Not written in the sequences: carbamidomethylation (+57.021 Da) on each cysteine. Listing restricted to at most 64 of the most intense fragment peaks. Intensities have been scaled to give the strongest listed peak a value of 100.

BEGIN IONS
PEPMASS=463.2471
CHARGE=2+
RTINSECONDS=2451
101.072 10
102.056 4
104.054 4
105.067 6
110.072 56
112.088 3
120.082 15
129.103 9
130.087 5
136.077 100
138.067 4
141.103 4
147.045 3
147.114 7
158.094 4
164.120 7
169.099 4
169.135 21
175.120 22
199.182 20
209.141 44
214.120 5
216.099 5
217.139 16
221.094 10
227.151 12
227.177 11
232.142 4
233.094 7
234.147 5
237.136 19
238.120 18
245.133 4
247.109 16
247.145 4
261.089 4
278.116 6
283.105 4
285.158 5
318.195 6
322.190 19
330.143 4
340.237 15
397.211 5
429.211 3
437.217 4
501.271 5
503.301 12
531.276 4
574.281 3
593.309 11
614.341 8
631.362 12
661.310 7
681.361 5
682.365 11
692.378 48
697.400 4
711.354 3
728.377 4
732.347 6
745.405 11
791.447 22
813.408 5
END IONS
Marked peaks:
y1 +K 147.11
y2 +S 234.15
y3 +Y 397.21
y7 681.36
b2 +IM 245.13
y1-H2O 129.10
y1-NH3 130.09
a2 217.14
internal-AAA 214.12
internal-AAAA 285.16
immonium M 104.05
immonium Y 136.08
Match: IMAAAAYSK 0.95
PTMs: none
Precursor mass error: +6.2 ppm
Cleavages seen: 4 of 8
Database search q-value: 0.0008
Protein match: Inositol polyphosphate 1-phosphatase (101745603, A0A8R2AFX3)
Location: 112-120
Organism: Bombyx mori
Observed mass: 924.480 Da
Order not fixed by the main ion series: I1-M2

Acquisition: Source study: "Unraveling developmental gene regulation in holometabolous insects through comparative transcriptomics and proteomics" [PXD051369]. The specimen is from Bombyx mori. Recorded for this sample: material: whole animal; time: egg, freshly laid (white); stage: egg. Enzyme used for proteolysis: trypsin. Tandem mass spectra were obtained on Orbitrap Exploris 480 by means of HCD fragmentation.